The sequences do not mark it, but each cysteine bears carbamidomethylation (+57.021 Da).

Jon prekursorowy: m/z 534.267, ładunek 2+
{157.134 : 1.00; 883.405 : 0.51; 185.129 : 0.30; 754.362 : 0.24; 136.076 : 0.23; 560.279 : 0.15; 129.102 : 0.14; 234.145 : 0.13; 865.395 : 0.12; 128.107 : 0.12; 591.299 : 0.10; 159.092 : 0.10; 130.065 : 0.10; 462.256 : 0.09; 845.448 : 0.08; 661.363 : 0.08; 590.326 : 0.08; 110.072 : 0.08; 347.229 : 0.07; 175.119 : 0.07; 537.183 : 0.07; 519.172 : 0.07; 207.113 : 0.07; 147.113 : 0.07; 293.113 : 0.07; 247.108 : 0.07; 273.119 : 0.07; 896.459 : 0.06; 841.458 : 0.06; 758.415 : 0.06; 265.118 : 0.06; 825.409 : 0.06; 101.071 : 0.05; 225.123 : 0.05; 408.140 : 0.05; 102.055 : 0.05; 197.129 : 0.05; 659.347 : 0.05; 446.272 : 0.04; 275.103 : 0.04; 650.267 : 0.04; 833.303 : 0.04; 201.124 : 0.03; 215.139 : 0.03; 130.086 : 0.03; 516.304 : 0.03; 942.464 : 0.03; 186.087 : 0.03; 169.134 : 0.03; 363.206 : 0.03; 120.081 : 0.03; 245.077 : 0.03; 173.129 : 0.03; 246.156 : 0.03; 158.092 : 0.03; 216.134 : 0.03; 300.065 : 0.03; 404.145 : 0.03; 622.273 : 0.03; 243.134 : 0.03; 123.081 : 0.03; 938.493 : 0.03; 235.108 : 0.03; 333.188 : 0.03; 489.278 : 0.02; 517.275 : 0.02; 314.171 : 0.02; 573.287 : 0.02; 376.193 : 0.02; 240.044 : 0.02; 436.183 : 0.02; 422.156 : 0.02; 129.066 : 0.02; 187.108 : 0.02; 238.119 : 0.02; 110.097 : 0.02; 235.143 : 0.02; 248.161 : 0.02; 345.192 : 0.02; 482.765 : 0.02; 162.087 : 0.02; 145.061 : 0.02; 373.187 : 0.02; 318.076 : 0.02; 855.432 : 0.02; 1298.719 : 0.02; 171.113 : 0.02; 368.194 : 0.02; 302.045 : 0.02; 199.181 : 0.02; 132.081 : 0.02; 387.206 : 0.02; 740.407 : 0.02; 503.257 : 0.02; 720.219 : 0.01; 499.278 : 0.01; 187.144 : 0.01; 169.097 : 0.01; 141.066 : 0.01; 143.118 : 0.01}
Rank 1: AIEYEDISK
Estimated confidence: very strong
PTMs: none
Formula: C47H74N10O18
Intensity explained: 59%
Backbone bonds with an ion: 7 of 8
Observed mass: 1066.519 Da
Peak identities: 147.113 y1, 234.145 y2, 347.229 y3, 462.256 y4, 591.299 y5, 754.362 y6, 883.405 y7, 185.129 b2, 314.171 b3, 129.102 y1-H2O, 130.086 y1-NH3, 216.134 y2-H2O, 573.287 y5-H2O, 865.395 y7-H2O, 157.134 a2, 173.129 int(IS-CO), 201.124 int(IS), 215.139 int(IE-CO), 225.123 int(IE-H2O), 243.134 int(IE), 245.077 int(ED), 265.118 int(EY-CO), 275.103 int(EY-H2O), 293.113 int(EY), 404.145 int(EYE-H2O), 408.140 int(YED), 422.156 int(EYE), 537.183 int(EYED), 102.055 imm(E), 136.076 imm(Y)

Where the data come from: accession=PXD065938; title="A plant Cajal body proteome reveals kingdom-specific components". Origin (species): Nicotiana benthamiana. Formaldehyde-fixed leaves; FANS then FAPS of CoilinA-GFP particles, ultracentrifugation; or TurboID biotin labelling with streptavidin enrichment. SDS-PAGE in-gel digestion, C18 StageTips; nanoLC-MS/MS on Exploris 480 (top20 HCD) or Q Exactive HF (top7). The digestion used trypsin. Peaks come from MaxQuant's processed lists, in which most multiply charged fragments are given as 1+.